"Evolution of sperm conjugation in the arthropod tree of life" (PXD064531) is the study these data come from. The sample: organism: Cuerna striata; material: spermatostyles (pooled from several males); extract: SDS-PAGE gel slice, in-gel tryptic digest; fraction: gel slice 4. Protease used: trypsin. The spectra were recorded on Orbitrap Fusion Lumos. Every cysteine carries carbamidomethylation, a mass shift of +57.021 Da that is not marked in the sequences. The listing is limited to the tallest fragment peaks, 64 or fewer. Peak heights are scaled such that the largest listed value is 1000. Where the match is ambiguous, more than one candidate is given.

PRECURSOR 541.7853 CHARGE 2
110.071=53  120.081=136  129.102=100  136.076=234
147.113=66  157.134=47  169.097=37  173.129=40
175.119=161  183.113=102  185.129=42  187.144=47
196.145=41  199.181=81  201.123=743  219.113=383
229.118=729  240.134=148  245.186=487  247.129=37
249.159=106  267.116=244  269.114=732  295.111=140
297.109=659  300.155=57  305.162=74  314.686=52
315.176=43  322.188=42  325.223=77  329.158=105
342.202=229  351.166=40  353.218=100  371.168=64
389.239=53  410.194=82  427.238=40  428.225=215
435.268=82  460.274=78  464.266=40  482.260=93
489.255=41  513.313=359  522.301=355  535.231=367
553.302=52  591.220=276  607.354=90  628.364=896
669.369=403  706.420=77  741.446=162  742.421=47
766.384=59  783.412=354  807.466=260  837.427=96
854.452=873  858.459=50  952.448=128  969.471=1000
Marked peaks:
969.471: y_8
854.452: y_7
201.123: a_2
229.118: b_2
669.369: y_5
522.301: y_4
783.412: y_6
175.119: y_1
120.081: immonium F
952.448: y_8-NH3
837.427: y_7-NH3
435.268: y_3
305.162: y_2-NH3
766.384: y_6-NH3
300.155: b_3
322.188: y_2
Candidates, best first:
- IDANFSLFR (99%)
Modifications: none | Chemical formula: C50H75N13O14 | Cleavages seen: 8 of 8 | Source protein: 26S proteasome non-ATPase regulatory subunit 6 (g.24696, A0A1B6ELQ8) | Protein positions: 86-94 | Neutral mass: 1081.556 Da